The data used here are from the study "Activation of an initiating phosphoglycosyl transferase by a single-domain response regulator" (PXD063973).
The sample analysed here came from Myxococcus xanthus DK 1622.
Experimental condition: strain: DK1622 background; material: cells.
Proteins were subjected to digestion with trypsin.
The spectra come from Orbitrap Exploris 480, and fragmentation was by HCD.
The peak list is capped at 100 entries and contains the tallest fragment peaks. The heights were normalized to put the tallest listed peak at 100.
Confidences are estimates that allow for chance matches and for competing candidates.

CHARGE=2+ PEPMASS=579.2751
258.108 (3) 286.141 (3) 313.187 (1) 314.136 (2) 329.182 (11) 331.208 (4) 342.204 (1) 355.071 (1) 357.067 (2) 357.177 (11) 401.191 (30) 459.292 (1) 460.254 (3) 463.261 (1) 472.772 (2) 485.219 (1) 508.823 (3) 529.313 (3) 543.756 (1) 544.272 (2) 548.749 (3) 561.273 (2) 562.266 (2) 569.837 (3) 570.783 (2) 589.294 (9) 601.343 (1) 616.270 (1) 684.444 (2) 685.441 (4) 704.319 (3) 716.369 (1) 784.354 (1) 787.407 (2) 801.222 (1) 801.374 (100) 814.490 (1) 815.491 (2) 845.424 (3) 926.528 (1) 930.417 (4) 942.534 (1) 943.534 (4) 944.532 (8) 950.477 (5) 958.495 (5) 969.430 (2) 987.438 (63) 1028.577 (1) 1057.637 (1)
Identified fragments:
331.208 → y3 +GVR
460.254 → y4 +E
589.294 → y5 +E
704.319 → y6 +D
801.374 → y7 +P
401.191 → y7 2+
930.417 → y8 +E
987.438 → y9 +G
543.756 → y10 2+ +V
357.177 → b4
784.354 → y7-NH3
969.430 → y9-H2O
485.219 → y9-H2O 2+
329.182 → a4
286.141 → int. VGE
Best candidate: AVGEPDEEGVR
Posterior probability: 99%
Modifications: none
Bond coverage: 8 of 10
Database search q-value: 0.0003
Protein: Pyruvate carboxylase (pyc, Q1D5L2)
Protein positions: 1050-1060
Species: Myxococcus xanthus
Neutral mass: 1156.536 Da
Cleavage: one end was not made by the enzyme